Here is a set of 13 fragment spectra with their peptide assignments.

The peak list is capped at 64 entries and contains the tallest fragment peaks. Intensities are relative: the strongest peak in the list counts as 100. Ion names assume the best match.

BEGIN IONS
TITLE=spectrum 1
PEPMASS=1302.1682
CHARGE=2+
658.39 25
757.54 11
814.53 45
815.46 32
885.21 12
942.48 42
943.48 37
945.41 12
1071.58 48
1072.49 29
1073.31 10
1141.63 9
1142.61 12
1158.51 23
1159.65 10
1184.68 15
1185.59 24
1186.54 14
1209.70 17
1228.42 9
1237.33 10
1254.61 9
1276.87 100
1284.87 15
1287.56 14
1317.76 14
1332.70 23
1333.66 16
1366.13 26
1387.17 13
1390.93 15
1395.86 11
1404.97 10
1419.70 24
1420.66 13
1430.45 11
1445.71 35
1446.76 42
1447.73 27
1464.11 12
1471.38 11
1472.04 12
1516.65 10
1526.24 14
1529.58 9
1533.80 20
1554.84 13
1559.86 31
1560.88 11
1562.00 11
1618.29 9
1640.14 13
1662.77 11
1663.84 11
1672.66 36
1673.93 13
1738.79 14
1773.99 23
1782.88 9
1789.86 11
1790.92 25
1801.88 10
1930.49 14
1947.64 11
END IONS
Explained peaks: 658.39 [y5] | 757.54 [y6] | 814.53 [y7] | 942.48 [y9] | 1071.58 [y10] | 1184.68 [y11] | 1445.71 [y13] | 1158.51 [b10] | 1419.70 [b12] | 1789.86 [b16] | 1141.63 [b10-NH3] | 1254.61 [b11-H2O] | 1072.49 [y10 M+1] | 1159.65 [b10 M+1] | 1420.66 [b12 M+1]
Call: NGEINFQELINFIEGAGVNLQQR (probable, 90%)
Protein's organism: Magallana gigas
Observed mass: 2602.322 Da

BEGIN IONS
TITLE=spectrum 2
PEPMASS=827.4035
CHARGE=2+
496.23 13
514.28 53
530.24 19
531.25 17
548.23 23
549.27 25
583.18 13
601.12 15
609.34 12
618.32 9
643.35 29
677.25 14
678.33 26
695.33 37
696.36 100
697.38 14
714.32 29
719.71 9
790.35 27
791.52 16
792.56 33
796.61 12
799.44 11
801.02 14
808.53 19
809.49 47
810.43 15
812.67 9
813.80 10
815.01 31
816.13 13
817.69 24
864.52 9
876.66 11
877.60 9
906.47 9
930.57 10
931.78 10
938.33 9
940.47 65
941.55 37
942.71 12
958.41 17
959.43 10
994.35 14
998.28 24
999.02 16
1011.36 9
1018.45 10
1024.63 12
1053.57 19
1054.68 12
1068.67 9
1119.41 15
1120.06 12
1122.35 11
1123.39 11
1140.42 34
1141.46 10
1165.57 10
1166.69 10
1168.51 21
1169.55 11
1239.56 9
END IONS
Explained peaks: 496.23 [y4] | 609.34 [y5] | 696.36 [y6] | 940.47 [y8] | 1053.57 [y9] | 1168.51 [y10] | 1239.56 [y11] | 601.12 [b6] | 714.32 [b7] | 958.41 [b9] | 583.18 [b6-H2O] | 809.49 [b8-H2O] | 678.33 [y6-H2O or y12++] | 697.38 [y6 M+1] | 810.43 [b8-H2O M+1] | 941.55 [y8 M+1] | 959.43 [b9 M+1] | 1054.68 [y9 M+1] | 1169.55 [y10 M+1]
Call: IGEDADILMSLYDAK (probable, 95%)
Observed mass: 1652.792 Da

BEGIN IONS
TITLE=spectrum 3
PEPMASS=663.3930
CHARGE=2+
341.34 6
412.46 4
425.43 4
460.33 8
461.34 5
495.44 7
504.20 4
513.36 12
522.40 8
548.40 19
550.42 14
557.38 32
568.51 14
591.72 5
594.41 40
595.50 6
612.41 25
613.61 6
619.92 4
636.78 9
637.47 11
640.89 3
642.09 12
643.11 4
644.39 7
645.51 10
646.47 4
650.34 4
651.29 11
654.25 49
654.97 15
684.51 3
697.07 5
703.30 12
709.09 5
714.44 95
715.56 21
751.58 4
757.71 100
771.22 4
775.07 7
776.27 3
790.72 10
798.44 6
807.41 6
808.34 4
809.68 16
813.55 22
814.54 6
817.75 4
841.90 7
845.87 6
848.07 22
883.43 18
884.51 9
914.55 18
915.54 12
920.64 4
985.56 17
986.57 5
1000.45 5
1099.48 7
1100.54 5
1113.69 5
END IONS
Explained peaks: 504.20 [y4] | 714.44 [y6] | 813.55 [y7] | 914.55 [y8] | 985.56 [y9] | 1113.69 [y10] | 557.38 [y10++] | 341.34 [b3] | 513.36 [b5] | 612.41 [b6] | 548.40 [y10-H2O++] | 495.44 [b5-H2O] | 594.41 [b6-H2O] | 654.25 [p-H2O++] | 715.56 [y6 M+1] | 814.54 [y7 M+1] | 915.54 [y8 M+1] | 986.57 [y9 M+1]
Call: VIQATVPLSELR (confident, 99%)
Observed mass: 1324.771 Da

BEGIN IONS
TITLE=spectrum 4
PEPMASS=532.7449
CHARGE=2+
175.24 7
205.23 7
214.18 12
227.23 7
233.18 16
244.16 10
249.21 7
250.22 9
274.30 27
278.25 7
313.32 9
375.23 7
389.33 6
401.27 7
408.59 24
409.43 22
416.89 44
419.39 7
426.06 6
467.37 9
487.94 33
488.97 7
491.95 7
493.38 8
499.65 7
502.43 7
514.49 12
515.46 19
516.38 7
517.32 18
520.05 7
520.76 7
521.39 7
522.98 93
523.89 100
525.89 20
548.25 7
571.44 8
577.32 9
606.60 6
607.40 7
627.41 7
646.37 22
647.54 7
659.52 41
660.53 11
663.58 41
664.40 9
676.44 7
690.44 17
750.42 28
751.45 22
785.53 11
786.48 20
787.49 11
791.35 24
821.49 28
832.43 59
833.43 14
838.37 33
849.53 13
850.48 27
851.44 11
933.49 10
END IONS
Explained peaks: 175.24 [y1] | 274.30 [y2] | 389.33 [y3] | 517.32 [y4] | 646.37 [y5] | 832.43 [y6] | 416.89 [y6++] | 933.49 [y7] | 467.37 [y7++] | 233.18 [b2] | 548.25 [b4] | 676.44 [b5] | 791.35 [b6] | 401.27 [b3-H2O] | 205.23 [a2] | 523.89 [p-H2O++] | 647.54 [y5 M+1] | 833.43 [y6 M+1]
Call: MTWEQDVR (confident, 99%)
Observed mass: 1063.475 Da

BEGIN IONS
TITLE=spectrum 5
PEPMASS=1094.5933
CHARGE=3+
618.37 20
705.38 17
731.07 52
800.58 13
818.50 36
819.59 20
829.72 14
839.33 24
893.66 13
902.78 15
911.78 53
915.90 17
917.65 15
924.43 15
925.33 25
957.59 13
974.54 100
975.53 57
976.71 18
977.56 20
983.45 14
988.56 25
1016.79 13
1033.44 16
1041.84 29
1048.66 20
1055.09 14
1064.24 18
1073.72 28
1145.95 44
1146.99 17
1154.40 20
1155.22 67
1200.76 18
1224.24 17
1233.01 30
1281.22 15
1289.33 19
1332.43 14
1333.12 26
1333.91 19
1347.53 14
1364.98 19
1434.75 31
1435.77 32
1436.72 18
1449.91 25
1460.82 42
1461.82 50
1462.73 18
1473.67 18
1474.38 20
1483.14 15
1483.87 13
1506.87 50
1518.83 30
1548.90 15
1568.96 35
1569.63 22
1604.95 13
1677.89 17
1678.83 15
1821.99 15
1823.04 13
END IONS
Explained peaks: 618.37 [y6] | 705.38 [y7] | 818.50 [y8] | 917.65 [y9] | 974.54 [y10] | 1200.76 [y12] | 1460.82 [y14] | 731.07 [y14++] | 1604.95 [y16] | 924.43 [y19++] | 1016.79 [y21++] | 1434.75 [b14] | 1677.89 [b17] | 839.33 [b17++] | 1821.99 [b19] | 911.78 [b19++] | 1041.84 [b21++] | 1333.12 [b27++] | 957.59 [y10-NH3] | 800.58 [b8 or y8-H2O] | 1289.33 [b26++ or y26-H2O++] | 819.59 [y8 M+1] | 975.53 [y10 M+1] | 1435.77 [b14 M+1] | 1678.83 [b17 M+1] | 1823.04 [b19 M+1]
Call: STAEAVQILISHALGDAGSPYLIGVISDALATK (probable, 90%)
Observed mass: 3280.758 Da

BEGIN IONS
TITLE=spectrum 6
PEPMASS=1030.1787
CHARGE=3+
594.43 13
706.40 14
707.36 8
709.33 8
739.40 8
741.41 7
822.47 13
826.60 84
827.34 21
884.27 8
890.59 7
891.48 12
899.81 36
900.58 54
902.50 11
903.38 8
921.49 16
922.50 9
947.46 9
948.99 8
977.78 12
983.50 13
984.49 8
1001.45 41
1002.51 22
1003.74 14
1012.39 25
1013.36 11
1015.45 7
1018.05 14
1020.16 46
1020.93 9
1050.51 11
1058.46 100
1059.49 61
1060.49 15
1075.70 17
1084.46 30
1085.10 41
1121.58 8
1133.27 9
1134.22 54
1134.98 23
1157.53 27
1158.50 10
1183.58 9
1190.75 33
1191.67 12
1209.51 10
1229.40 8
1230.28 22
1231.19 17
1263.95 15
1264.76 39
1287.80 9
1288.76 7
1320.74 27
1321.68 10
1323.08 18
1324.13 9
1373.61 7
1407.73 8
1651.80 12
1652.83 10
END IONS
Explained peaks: 947.46 [y8] | 1020.16 [y17++] | 1084.46 [y18++] | 1134.22 [y19++] | 1190.75 [y20++] | 1263.95 [y21++] | 1320.74 [y22++] | 709.33 [b6] | 822.47 [b7] | 921.49 [b8] | 1050.51 [b9] | 827.34 [b14++] | 1407.73 [b24++] | 1075.70 [y18-H2O++] | 922.50 [b8 M+1]
Call: GYEVLFLVEPVDEYC[Carbamidomethyl]IQSLPEFEGKK (probable, 90%)
Observed mass: 3087.514 Da

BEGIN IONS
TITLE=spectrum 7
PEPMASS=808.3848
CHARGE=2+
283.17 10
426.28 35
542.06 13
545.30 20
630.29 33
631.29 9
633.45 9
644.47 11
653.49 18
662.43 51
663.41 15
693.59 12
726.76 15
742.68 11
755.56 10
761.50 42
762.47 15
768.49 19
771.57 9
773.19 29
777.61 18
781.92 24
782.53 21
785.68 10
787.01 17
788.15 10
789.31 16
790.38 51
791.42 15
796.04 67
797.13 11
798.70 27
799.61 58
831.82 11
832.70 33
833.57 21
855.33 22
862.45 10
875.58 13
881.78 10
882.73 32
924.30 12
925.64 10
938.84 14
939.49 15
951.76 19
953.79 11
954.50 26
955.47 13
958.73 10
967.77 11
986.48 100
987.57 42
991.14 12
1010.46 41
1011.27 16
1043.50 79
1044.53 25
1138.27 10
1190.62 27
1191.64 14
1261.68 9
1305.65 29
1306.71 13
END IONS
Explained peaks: 662.43 [y6] | 761.50 [y7] | 832.70 [y8] | 986.48 [y10] | 1043.50 [y11] | 1190.62 [y12] | 1305.65 [y13] | 653.49 [y13++] | 426.28 [b3] | 630.29 [b5] | 855.33 [b8] | 954.50 [b9] | 283.17 [a2] | 545.30 [a4] | 799.61 [p-H2O++] | 631.29 [b5 M+1] | 663.41 [y6 M+1] | 762.47 [y7 M+1] | 833.57 [y8 M+1] | 955.47 [b9 M+1] | 987.57 [y10 M+1] | 1044.53 [y11 M+1] | 1191.64 [y12 M+1] | 1306.71 [y13 M+1]
Call: FYDFGPGAVGTDLEK (confident, 99%)
Observed mass: 1614.755 Da

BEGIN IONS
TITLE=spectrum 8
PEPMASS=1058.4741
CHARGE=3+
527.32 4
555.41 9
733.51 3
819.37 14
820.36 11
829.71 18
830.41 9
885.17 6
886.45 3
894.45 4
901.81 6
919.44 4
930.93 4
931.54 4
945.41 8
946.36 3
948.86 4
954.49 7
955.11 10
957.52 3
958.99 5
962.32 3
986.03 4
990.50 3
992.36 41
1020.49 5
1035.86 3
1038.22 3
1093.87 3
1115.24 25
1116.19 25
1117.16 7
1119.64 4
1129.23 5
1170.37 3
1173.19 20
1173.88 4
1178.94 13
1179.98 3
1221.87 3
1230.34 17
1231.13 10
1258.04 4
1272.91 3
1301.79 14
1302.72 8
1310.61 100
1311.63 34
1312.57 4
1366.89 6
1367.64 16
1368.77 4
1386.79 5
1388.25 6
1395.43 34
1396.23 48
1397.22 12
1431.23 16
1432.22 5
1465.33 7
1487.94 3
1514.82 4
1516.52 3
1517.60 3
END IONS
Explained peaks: 819.37 [y8] | 829.71 [y16++] | 1115.24 [y21++] | 1230.34 [y23++] | 1366.89 [y25++] | 1395.43 [y26++] | 555.41 [b6] | 830.41 [b8] | 945.41 [b9] | 1516.52 [b14] | 946.36 [b9 M+1] | 1517.60 [b14 M+1]
Call: AELAGIC[Carbamidomethyl]DDPSEEEPAKENEAVSAENGDVK (probable, 90%)
Protein's organism: Magallana gigas
Observed mass: 3172.400 Da

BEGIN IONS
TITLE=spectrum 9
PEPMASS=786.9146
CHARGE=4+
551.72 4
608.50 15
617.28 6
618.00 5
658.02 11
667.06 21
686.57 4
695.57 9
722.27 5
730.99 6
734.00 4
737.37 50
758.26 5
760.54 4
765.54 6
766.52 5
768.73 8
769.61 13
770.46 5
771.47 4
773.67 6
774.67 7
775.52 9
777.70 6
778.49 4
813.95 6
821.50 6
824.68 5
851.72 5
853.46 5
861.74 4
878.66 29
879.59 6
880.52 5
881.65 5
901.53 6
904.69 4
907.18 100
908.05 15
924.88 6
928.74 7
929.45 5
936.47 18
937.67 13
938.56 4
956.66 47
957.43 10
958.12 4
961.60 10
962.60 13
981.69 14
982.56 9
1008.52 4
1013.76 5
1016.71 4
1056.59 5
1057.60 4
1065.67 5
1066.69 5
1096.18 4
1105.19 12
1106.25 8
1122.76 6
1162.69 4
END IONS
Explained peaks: 853.46 [y7] | 981.69 [y8] | 878.66 [y16++] | 907.18 [y17++] | 956.66 [y18++] | 1056.59 [y20++] | 1105.19 [y21++] | 737.37 [y21+++] | 722.27 [b6] | 821.50 [b7] | 936.47 [b8] | 667.06 [b12++] | 695.57 [b13++] | 962.60 [b27+++] | 775.52 [y22+++ or y14-H2O++] | 982.56 [y8 M+1]
Call: LHLQTEVDPSLVGGMTVTIGDKFIDMSLK (confident, 99%)
Observed mass: 3143.629 Da

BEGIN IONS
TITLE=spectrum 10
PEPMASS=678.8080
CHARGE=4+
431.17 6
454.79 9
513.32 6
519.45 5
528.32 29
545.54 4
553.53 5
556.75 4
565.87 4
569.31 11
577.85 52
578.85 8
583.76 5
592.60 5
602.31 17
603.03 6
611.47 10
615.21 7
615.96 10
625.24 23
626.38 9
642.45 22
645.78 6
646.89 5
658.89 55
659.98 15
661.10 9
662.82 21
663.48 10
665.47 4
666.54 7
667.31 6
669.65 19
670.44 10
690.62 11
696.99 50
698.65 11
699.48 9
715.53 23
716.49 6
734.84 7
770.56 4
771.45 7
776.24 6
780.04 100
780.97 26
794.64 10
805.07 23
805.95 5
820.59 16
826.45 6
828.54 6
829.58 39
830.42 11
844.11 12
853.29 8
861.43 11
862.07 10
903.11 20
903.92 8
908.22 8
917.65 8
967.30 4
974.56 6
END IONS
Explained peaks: 658.89 [y11++] | 715.53 [y12++] | 780.04 [y13++] | 829.58 [y14++] | 903.11 [y15++] | 696.99 [y18+++] | 625.24 [b6] | 454.79 [b9++] | 528.32 [b10++] | 577.85 [b11++] | 642.45 [b12++] | 602.31 [y5-NH3 or y15+++] | 626.38 [b6 M+1]
Call: SSHQANPGEM[Oxidation]VEIPLNEDEKSTHF (probable, 90%)
Observed mass: 2711.203 Da

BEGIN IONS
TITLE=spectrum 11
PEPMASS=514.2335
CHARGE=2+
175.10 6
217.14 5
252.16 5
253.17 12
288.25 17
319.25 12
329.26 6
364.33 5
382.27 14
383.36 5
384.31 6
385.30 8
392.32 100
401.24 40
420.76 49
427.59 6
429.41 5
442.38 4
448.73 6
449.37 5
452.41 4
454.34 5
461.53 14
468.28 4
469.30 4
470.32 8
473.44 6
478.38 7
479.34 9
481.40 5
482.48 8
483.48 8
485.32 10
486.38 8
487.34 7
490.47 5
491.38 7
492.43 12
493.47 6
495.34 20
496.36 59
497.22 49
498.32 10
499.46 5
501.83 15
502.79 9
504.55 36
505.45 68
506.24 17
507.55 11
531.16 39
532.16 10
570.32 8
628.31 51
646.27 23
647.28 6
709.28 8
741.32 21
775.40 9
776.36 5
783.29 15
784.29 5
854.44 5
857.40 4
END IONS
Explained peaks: 175.10 [y1] | 319.25 [y3] | 531.16 [y5] | 646.27 [y6] | 783.29 [y7] | 392.32 [y7++] | 448.73 [y8++] | 382.27 [b3] | 709.28 [b6] | 479.34 [b4-H2O] | 217.14 [a2] | 505.45 [p-H2O++] | 383.36 [b3 M+1] | 532.16 [y5 M+1] | 647.28 [y6 M+1] | 784.29 [y7 M+1]
Call: MIHDPDGSR (confident, 99%)
Observed mass: 1026.452 Da

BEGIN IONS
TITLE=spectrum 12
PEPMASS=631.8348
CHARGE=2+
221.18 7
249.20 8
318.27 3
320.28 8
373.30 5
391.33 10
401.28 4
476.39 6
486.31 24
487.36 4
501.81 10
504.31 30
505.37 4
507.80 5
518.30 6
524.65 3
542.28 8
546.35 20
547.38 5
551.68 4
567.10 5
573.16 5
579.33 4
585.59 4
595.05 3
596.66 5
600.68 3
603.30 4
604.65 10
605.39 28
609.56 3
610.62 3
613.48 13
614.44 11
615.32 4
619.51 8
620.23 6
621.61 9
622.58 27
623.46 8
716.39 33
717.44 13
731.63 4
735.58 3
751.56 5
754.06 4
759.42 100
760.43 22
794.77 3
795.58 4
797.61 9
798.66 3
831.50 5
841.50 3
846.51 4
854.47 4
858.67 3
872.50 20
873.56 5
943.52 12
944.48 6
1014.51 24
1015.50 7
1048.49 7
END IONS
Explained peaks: 759.42 [y7] | 872.50 [y8] | 943.52 [y9] | 1014.51 [y10] | 507.80 [y10++] | 249.20 [b2] | 320.28 [b3] | 391.33 [b4] | 504.31 [b5] | 854.47 [y8-H2O] | 373.30 [b4-H2O] | 486.31 [b5-H2O] | 221.18 [a2] | 476.39 [a5] | 487.36 [b5-H2O M+1] | 505.37 [b5 M+1] | 760.43 [y7 M+1] | 873.56 [y8 M+1] | 944.48 [y9 M+1] | 1015.50 [y10 M+1]
Call: TFAALPSEELGK (probable, 90%)
Observed mass: 1261.655 Da

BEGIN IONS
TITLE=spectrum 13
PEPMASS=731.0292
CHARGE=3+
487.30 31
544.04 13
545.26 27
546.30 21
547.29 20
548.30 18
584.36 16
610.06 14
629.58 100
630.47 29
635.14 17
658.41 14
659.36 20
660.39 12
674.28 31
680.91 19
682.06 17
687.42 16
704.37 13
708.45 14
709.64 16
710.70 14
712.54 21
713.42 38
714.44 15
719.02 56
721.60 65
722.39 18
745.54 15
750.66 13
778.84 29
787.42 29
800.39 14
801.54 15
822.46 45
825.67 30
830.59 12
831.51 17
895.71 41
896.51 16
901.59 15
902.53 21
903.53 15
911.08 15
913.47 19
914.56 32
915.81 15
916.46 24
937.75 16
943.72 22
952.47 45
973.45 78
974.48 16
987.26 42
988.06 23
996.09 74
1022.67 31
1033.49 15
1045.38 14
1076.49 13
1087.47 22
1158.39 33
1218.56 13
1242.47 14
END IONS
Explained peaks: 745.54 [y7] | 973.45 [y9] | 487.30 [y9++] | 1087.47 [y10] | 680.91 [y12++] | 778.84 [y14++] | 822.46 [y15++] | 895.71 [y16++] | 952.47 [y17++] | 1045.38 [y18++] | 635.14 [b5] | 831.51 [b7] | 1218.56 [b10] | 610.06 [b10++] | 658.41 [b11++] | 902.53 [b15++] | 987.26 [b17++] | 974.48 [y9 M+1]
Call: TWIFSPVC[Carbamidomethyl]INPMDNQAVAK (confident, 99%)
Observed mass: 2190.066 Da

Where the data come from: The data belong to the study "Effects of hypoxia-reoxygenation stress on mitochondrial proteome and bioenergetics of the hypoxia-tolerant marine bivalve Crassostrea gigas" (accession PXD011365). The sample was obtained from Magallana gigas. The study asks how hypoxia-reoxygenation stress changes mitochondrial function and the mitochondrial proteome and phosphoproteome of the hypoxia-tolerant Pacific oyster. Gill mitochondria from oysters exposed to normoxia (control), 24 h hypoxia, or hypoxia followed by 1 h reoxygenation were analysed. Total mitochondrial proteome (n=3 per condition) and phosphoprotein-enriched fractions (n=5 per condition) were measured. The proteins were cleaved with trypsin. The fragment scans are low resolution (about ±0.5 m/z).